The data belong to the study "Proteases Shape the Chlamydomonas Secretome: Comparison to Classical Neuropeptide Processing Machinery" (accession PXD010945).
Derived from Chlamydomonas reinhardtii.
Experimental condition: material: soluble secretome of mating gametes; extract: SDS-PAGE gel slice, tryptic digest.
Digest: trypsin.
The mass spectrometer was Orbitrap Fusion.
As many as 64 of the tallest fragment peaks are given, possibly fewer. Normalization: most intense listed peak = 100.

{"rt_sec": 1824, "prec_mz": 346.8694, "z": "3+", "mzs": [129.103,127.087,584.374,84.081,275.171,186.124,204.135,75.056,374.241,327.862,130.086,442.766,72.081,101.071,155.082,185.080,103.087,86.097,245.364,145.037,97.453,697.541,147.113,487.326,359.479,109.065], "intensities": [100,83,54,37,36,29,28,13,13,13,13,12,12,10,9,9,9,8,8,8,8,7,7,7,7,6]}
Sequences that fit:
#1 GPDGKPLVAGK | 0.99
Chemical formula: C46H79N13O14
Theoretical neutral mass: 1037.5869 Da
Cleavages seen: 8 of 10
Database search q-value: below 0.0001
Order taken from the database: D3-K5
Peak annotations: 72.081 (Imm-V), 84.081 (Imm-K-NH3), 86.097 (Imm-L/I), 127.087 (a2), 129.103 (y1-H2O), 130.086 (y1-NH3), 147.113 (y1), 155.082 (b2), 186.124 (y2-H2O), 204.135 (y2), 275.171 (y3), 327.862 (y10(3+)), 374.241 (y4), 442.766 (y9(2+)), 487.326 (y5), 584.374 (y6)